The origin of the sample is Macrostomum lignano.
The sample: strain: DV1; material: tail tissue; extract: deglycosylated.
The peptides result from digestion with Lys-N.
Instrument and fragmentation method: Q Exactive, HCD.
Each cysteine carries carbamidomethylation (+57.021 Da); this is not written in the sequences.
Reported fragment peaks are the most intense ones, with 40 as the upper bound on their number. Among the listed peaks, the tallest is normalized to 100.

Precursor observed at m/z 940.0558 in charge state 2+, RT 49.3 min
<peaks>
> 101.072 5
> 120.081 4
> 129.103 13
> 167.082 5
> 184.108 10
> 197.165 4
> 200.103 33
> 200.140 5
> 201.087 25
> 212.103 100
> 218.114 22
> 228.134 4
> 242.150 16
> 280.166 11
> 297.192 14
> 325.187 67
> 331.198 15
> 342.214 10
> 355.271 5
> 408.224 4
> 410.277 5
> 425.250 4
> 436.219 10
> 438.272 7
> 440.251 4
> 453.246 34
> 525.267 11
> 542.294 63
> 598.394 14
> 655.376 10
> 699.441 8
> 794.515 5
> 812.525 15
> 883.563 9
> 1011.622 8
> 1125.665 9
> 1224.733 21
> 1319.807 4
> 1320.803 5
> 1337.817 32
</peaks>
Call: KLLSGVTIAQGGVLPNIQA (99%)
Chemical formula: C84H147N23O25
Monoisotopic mass: 1878.0938 Da
Mass error: +1.7 ppm
Share of listed intensity explained: 87%
Backbone bonds with an ion: 11 of 18
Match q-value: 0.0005
Termini: one end was not made by the enzyme
Order not fixed by the main ion series: K1-L3, S4-V6, P15-N16, Q18-A19
Assignments: 212.103: int PN | 325.187: int LPN | 542.294: y5 | 453.246: int PNIQ | 200.103: y2-H2O | 1337.817: b14 | 201.087: y2-NH3 | 218.114: y2 | 1224.733: b13 | 242.150: int IQ | 812.525: b8 | 331.198: y3 | 598.394: b6 | 525.267: y5-NH3 | 655.376: y6 | 184.108: int PN-CO | 1125.665: b12 | 883.563: b9 | 1011.622: b10 | 699.441: b7 | 438.272: int LPNI | 200.140: int NI-CO | 794.515: b8-H2O | 355.271: b3 | 101.072: immonium Q | 1320.803: b14-H2O iso1 | 228.134: int NI | 1319.807: b14-H2O